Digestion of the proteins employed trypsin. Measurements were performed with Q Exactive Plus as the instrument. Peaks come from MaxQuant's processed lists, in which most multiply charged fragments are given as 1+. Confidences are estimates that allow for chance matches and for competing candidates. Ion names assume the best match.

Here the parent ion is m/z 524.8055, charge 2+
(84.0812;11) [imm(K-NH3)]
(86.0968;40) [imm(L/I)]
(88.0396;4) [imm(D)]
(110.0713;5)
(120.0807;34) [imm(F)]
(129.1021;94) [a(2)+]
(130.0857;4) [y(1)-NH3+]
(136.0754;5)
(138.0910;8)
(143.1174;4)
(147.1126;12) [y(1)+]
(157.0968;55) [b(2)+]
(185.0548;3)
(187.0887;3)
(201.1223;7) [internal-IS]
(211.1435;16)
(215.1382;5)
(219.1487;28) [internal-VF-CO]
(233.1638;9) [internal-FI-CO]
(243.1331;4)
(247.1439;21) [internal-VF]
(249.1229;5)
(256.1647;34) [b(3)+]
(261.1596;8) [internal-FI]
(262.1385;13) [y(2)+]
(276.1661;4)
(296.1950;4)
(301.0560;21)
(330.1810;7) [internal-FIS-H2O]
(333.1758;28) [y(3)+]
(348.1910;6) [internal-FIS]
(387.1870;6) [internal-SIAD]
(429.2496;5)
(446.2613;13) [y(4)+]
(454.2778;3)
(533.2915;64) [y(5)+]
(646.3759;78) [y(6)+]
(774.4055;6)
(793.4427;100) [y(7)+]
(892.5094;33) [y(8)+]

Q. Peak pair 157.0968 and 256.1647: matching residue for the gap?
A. The gap amounts to 99.0679; the matching residue is valine (V) at residue mass 99.0684.

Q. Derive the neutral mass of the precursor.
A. 1047.596 Da, from (m/z − 1.00728) × 2.

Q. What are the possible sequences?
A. GVVFISIADK
Confidence: 0.99

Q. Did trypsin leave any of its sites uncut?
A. No, none.

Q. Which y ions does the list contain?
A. y1, y2, y3, y4, y5, y6, y7 and y8.